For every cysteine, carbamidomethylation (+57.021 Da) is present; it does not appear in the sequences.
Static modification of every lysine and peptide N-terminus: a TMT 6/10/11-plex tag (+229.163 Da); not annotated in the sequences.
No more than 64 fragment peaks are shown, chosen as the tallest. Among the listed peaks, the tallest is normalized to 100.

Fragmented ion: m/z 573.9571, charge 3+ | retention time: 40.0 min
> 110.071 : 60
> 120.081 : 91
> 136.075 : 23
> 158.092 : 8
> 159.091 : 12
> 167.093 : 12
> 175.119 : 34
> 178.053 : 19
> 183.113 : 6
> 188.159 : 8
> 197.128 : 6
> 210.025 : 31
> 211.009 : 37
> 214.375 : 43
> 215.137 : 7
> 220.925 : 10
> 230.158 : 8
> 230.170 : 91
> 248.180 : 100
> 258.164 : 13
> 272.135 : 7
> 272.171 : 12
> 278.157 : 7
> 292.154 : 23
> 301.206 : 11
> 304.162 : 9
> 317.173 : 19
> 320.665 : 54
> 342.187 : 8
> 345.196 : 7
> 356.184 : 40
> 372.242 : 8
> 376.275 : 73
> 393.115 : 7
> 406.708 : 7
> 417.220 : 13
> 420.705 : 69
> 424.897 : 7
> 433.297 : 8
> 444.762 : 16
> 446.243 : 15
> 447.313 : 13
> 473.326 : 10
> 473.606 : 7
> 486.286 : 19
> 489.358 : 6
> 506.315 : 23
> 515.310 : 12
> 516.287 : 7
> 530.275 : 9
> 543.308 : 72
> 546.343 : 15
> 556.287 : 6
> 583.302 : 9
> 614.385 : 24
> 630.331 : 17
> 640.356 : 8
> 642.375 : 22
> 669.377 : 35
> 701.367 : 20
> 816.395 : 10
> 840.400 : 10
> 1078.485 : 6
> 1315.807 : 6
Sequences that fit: {"AANGVFDDANVQNR": 0.99}
Chemical formula: C69[13C]4H115N22[15N]O25
Error: -2.6 ppm
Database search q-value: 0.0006
Neutral mass: 1718.849 Da
Residues whose order the peaks leave open: F6-D7, Q12-N13
Peak assignments: 120.081 -> imm(F), 158.092 -> y1-NH3+, 175.119 -> y1+, 230.170 -> cleaved tag, 272.135 -> y2-NH3+, 301.206 -> b1+, 372.242 -> b2+, 417.220 -> y3+, 486.286 -> b3+, 515.310 -> a4+, 516.287 -> y4+, 543.308 -> b4+, 614.385 -> a5+, 630.331 -> y5+, 642.375 -> b5+, 701.367 -> y6+, 816.395 -> y7+, 1078.485 -> y9+

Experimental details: Cleaved with trypsin.